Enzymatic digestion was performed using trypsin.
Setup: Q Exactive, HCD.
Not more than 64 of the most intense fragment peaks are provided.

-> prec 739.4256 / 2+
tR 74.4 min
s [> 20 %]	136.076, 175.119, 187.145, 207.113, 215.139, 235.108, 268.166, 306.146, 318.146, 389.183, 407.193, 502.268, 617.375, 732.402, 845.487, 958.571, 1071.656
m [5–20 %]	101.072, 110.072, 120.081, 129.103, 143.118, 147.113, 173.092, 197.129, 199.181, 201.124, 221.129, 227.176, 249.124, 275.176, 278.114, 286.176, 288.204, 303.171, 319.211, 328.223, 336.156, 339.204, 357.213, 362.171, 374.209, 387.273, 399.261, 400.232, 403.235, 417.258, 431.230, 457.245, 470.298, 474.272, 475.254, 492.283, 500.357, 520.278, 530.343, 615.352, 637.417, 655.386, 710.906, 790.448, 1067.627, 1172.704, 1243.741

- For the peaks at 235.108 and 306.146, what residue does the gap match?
  Spacing 71.038 -> alanine (A), residue mass 71.037.

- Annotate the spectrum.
  Y immonium (136.076); internal AT (173.092); y1 (175.119); internal TL-CO (187.145); internal TL-H2O (197.129); internal LI-CO (199.181); internal SI (201.124); a2 (207.113); internal TL (215.139); internal LI (227.176); b2 (235.108); internal ATL-H2O (268.166); internal ATL (286.176); b3 (306.146); internal YAT-H2O (318.146); internal TLI (328.223); internal YAT (336.156); b4-H2O (389.183); internal ATLI (399.261); y2-NH3 (400.232); b4 (407.193); y2 (417.258); a5 (492.283); b5-H2O (502.268); b5 (520.278); y3 (530.343); b6-H2O (615.352); y4 (617.375); y5 (732.402); y6 (845.487); y7 (958.571); y8 (1071.656); y9 (1172.704); y10 (1243.741)

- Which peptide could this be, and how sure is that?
  AYATLILDSIK[GG]R, 99%